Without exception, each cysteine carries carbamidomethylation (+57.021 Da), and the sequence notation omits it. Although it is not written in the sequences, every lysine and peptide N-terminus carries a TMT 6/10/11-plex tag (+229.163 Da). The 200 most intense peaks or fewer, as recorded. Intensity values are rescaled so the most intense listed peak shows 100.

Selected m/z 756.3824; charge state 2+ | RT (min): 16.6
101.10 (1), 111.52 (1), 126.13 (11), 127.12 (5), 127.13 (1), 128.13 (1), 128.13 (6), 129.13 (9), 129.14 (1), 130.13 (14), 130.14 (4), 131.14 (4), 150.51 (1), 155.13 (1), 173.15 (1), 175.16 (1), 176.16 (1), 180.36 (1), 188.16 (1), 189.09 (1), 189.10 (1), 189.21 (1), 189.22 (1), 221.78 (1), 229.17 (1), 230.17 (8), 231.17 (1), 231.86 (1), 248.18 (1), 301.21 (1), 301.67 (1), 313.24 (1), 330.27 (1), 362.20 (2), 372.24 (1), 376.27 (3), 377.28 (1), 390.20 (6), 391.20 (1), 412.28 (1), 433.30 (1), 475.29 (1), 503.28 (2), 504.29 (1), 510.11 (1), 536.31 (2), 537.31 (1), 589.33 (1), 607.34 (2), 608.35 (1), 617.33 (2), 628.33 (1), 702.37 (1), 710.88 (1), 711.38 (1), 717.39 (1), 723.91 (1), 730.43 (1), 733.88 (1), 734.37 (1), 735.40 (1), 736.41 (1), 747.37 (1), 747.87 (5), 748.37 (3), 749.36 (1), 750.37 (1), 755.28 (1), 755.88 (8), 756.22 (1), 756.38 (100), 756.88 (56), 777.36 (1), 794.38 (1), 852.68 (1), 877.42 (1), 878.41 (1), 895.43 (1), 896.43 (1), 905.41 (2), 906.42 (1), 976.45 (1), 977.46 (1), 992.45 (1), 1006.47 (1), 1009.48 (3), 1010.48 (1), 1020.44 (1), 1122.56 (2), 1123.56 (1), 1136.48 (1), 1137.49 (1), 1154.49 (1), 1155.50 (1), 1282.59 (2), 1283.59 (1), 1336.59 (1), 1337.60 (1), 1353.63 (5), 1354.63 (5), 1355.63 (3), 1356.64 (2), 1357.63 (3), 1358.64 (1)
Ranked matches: {"CINCQACK": "very strong"}
Elemental formula: C55[13C]8H108N16[15N]2O18S3 | Precursor error: +2.8 ppm | Explained intensity: 85% | Observed mass: 1510.750 Da
What each peak is: 376.27: y1; 536.31: y2; 607.34: y3; 735.40: y4; 895.43: y5; 1009.48: y6; 1122.56: y7; 390.20: b1; 503.28: b2; 617.33: b3; 777.36: b4; 905.41: b5; 976.45: b6; 1136.48: b7; 717.39: y4-H2O; 878.41: y5-NH3; 992.45: y6-NH3; 362.20: a1; 475.29: a2; 589.33: a3; 749.36: a4; 877.42: a5; 747.37: prec-H2O^2; 747.87: prec-NH3^2; 756.38: prec^2; 230.17: whole tag; 126.13: tag reporter; 127.12: tag reporter; 127.13: tag reporter; 128.13: tag reporter; 128.13: tag reporter; 129.13: tag reporter; 129.14: tag reporter; 130.13: tag reporter; 130.14: tag reporter; 131.14: tag reporter; 231.17: whole tag iso1; 377.28: y1 iso1; 391.20: b1 iso1; 504.29: b2 iso1; 537.31: y2 iso1; 608.35: y3 iso1; 736.41: y4 iso1; 748.37: prec-NH3^2 iso1; 750.37: a4 iso1; 756.88: prec^2 iso1; 896.43: y5 iso1; 906.42: b5 iso1; 977.46: b6 iso1; 1010.48: y6 iso1; 1123.56: y7 iso1; 1137.49: b7 iso1

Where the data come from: Sample species: Oceanidesulfovibrio marinus. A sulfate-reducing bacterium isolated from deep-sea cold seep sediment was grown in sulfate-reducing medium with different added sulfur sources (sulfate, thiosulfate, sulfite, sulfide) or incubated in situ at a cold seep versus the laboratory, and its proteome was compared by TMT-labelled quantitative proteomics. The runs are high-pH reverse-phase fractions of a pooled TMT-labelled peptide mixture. Sample details: run type: fraction series; strain: CS1; material: cells. Proteolytic enzyme: trypsin. How were the spectra acquired? On Q Exactive Plus, using HCD.